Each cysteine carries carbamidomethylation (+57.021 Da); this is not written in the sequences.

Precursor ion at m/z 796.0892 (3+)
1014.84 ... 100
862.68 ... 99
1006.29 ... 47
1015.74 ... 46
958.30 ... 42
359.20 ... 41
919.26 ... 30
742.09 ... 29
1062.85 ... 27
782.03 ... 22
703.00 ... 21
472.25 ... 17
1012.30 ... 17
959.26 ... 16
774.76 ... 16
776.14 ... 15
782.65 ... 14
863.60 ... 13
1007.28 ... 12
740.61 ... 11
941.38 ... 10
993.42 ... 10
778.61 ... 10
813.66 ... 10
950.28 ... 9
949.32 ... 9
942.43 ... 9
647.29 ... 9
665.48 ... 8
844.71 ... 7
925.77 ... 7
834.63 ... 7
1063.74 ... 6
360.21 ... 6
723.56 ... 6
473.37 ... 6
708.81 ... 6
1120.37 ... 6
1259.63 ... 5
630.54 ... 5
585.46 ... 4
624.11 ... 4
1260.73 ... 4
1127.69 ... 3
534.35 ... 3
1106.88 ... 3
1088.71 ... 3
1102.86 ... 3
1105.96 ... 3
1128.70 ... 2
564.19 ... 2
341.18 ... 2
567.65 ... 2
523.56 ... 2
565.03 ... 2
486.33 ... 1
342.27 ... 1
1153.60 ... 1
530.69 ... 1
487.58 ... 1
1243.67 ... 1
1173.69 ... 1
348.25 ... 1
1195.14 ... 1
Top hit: FDVQLKDLEK[Carbamyl]WQNNLLPSR (fairly confident, 85%)
Mods: carbamylation on K10
Chemical formula: C107H168N30O32
Share of listed intensity explained: 39%
Bonds covered: 9 of 18
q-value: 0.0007
From protein: Small ribosomal subunit protein uS8 (RPS15A, P62244)
Taxon: Homo sapiens
Interpreted peaks:
359.20	y3
472.25	y4
813.66	y7
1127.69	y9
564.19	y9++
1120.37	y18++
1088.71	b9
1259.63	b10
630.54	b10++
723.56	b11++
844.71	b13++
958.30	b15++
1014.84	b16++
1106.88	b18++
341.18	y3-H2O
778.61	b12-H2O++
941.38	y8 or b8-H2O
949.32	y15++ or b15-H2O++
1062.85	y17++ or b17++
360.21	y3 isotope
473.37	y4 isotope
1128.70	y9 isotope
1260.73	b10 isotope

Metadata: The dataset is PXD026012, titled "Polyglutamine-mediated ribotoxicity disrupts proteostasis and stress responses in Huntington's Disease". The study covers Homo sapiens and Mus musculus. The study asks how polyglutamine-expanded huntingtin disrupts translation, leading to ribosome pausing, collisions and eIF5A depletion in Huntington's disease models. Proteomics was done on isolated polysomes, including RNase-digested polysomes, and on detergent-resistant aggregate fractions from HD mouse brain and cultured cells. Sample conditions: method: CID, ion trap MS/MS peak list (MaxQuant). Enzyme used for proteolysis: trypsin. Expect fragment mass errors of up to 0.5 m/z.